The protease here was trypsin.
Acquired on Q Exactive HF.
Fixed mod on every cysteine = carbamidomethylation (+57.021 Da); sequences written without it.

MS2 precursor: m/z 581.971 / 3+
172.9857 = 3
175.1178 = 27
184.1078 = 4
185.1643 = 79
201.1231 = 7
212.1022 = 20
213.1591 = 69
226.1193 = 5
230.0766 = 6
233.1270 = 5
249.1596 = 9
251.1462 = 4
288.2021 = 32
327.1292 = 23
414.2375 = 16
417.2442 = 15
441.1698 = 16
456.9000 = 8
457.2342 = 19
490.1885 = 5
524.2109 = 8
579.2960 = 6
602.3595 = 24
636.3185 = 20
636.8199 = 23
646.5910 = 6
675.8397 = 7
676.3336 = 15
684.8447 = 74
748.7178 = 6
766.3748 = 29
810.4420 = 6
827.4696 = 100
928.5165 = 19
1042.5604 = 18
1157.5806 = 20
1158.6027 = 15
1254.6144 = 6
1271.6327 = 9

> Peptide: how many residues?
The peptide has 15 residues.

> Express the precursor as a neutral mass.
The calculation (m/z − 1.00728) × 3 returns 1742.891 Da.

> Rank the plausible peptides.
* VLYPNDNTPQGKELR, probability 99%

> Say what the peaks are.
175.12 y1, 184.11 internal-PN-28, 185.16 a2, 212.10 internal-PN, 213.16 b2, 226.12 internal-PQ, 230.08 internal-ND, 288.20 y2, 327.13 internal-PND, 414.24 y7(2+), 417.24 y3, 441.17 internal-PNDN, 456.90 y12(3+), 490.19 internal-YPND, 579.30 y10(2+), 602.36 y5, 636.32 y11(2+), 636.82 y11(2+)+i, 675.84 y12-18(2+), 676.33 y12-17(2+), 684.84 y12(2+), 766.37 y13(2+), 810.44 y7-17, 827.47 y7, 928.52 y8, 1042.56 y9, 1157.58 y10, 1271.63 y11